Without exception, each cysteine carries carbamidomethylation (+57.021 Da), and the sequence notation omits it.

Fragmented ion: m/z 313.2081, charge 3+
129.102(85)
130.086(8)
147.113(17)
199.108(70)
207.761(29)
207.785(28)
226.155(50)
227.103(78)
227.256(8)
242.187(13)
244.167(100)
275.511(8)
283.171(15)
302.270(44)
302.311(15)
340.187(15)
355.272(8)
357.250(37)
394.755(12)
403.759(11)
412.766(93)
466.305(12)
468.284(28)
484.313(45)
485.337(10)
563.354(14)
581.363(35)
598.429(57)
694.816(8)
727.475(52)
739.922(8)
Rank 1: LPEIKLPK (prob. 0.99)
Formula: C45H80N10O11 | Theoretical neutral mass: 936.6008 Da | Precursor error: +1.8 ppm | Explained intensity: 81% | Backbone bonds with an ion: 6 of 7 | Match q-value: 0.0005 | Protein match: Periaxin (PRX, Q9BXM0) | Protein positions: 724-731 | Organism: Homo sapiens | Precursor neutral mass: 936.602 Da | Order not fixed by the main ion series: I4-K5
Peak labels: 244.167 y2 | 412.766 y7^2 | 129.102 y1-H2O | 227.103 int(PE) | 199.108 int(PE-CO) | 598.429 y5 | 727.475 y6 | 226.155 y2-H2O | 484.313 int(EIKL) | 357.250 y3 | 581.363 b5 | 468.284 int(PEIK) | 147.113 y1 | 340.187 b3 | 563.354 b5-H2O | 242.187 int(IK) | 403.759 y7-H2O^2 | 355.272 int(IKL) | 130.086 y1-NH3 | 275.511 y7^3

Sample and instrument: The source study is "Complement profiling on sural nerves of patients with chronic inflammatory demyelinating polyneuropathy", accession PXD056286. The sample was prepared from Homo sapiens. The sample: material: sural nerve. Proteins were subjected to digestion with trypsin. The measurements used Q Exactive HF as the mass spectrometer and HCD for fragmentation.